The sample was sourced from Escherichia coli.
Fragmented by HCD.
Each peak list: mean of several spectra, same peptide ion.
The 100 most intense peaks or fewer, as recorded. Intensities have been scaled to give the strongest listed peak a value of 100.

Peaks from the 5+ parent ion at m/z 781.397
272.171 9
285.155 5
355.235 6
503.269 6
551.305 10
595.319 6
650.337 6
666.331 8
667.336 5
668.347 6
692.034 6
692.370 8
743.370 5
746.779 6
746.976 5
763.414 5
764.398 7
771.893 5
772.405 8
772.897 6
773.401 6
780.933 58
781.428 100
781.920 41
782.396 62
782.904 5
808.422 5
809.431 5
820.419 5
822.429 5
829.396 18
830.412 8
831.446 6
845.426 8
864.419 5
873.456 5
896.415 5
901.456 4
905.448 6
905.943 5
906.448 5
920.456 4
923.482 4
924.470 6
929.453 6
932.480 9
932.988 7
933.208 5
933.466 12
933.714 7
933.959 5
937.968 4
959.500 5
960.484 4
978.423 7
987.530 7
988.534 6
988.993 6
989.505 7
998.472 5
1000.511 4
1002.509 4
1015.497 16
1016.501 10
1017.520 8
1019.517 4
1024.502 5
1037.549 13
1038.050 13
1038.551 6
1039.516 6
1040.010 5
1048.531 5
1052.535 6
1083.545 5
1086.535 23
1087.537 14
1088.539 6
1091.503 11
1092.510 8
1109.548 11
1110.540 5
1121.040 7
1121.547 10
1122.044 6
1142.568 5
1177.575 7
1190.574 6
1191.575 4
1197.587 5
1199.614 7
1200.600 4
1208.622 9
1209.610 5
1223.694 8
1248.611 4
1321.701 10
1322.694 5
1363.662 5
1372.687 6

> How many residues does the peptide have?
35 residues in total.

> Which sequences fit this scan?
GVQELLGHANLSTTQIYTHLDFQHLASVYDAAHPR, very strong

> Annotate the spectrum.
272.17: y2+, 551.31: y5+, 666.33: y6+, 829.40: y7+, 1015.50: y9+, 1086.54: y10+, 1199.61: y11+, 920.46: y16++, 988.99: y17++, 1039.52: y18++, 1121.04: y19++, 1177.58: y20++, 924.47: y24+++, 285.16: b3+, 1019.52: b10+, 998.47: y9-NH3+, 1002.51: b10-NH3+, 667.34: y6+ M+1, 830.41: y7+ M+1, 989.51: y17++ M+1, 1016.50: y9+ M+1, 1017.52: y9+ M+2, 1040.01: y18++ M+1, 1087.54: y10+ M+1, 1088.54: y10+ M+2, 1121.55: y19++ M+1, 1122.04: y19++ M+2, 1200.60: y11+ M+1

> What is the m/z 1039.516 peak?
m/z 1039.516 is identified as y18++, representing the last 18 residues (THLDFQHLASVYDAAHPR), charge 2+.

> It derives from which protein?
Tyrosine recombinase XerC (xerC, P0A8P6), residues 259 to 293.

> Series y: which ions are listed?
y2, y5, y6, y7, y9, y10, y11, y16, y17, y18, y19, y20 and y24.